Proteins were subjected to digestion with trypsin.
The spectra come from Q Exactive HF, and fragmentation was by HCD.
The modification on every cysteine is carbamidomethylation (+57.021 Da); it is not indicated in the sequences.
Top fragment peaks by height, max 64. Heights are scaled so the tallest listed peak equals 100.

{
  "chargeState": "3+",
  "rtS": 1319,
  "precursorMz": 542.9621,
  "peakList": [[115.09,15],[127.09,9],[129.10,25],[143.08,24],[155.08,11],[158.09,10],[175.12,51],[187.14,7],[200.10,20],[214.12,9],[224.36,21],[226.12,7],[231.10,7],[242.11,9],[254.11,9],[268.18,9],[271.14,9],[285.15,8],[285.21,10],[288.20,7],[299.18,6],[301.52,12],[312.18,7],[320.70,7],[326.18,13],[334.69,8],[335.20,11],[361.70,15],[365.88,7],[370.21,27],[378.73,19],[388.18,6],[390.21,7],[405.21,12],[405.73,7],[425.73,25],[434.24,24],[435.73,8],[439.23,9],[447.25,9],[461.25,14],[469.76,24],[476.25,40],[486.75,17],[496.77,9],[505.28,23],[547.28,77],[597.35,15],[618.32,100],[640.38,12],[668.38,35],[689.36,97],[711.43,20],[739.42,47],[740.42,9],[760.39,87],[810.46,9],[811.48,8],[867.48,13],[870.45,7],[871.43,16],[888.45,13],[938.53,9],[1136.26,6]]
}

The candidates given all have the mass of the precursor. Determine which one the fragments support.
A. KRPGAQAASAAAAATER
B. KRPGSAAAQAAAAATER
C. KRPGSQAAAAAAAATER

B. Totals of matched b and y ions: 13 for A, 20 for B and 13 for C.

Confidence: 0.99
Labelled peaks:
ion	m/z
y1+ +R	175.12
y3+ +TE	405.21
y4+ +A	476.25
y5+ +A	547.28
y6+ +A	618.32
y7+ +A	689.36
y8+ +A	760.39
y9+ +Q	888.45
b2+ +KR	285.21
b6+	597.35
b6++	299.18
b7+ +A	668.38
b7++	334.69
b8+ +A	739.42
b8++	370.21
b9+ +Q	867.48
b9++	434.24
b10+ +A	938.53
b10++	469.76
b11++ +A	505.28
y1-NH3+	158.09
y3-NH3+	388.18
y9-H2O+	870.45
y9-NH3+	871.43
y9-H2O++	435.73
b2-NH3+	268.18
b7-NH3++	326.18
b8-NH3++	361.70
b9-NH3++	425.73
b10-NH3++	461.25
b11-NH3++	496.77
a8+	711.43
int(AA-CO)	115.09
int(PG-CO)	127.09
int(AA)	143.08
int(PG)	155.08
int(AQ)	200.10
int(AAA)	214.12
int(TE)	231.10
int(PGS)	242.11
int(AAQ)	271.14
int(AAAA)	285.15